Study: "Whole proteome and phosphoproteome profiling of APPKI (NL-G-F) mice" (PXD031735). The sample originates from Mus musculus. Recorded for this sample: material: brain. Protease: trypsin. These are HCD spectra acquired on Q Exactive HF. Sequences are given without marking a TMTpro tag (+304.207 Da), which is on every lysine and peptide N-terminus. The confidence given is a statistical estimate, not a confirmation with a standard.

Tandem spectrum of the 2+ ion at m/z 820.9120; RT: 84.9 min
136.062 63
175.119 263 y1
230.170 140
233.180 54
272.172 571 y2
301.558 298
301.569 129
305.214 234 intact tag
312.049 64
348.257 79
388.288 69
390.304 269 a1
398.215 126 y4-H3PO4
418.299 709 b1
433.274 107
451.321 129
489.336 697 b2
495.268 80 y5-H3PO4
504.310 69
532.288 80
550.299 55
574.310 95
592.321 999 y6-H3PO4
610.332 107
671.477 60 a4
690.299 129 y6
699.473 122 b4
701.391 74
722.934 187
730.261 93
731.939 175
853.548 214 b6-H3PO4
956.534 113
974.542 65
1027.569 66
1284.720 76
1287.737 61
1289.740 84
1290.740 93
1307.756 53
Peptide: LAPLAT[+79.9663]PPGS[+79.9663]PR (prob. 99%)
Modifications: phosphorylation on T6 and phosphorylation on S10 | Chemical formula: C61[13C]7H116N16[15N]2O24P2 | Monoisotopic mass: 1639.8061 Da | Precursor mass error: +2.1 ppm | Intensity explained: 63% | Bond coverage: 6 of 11 | Protein: Voltage-gated potassium channel KCNC3 (Kcnc3, Q63959) | Position in protein: 745-756 | Residues the ladder does not order: P3-L4, A5-T6, P7-S10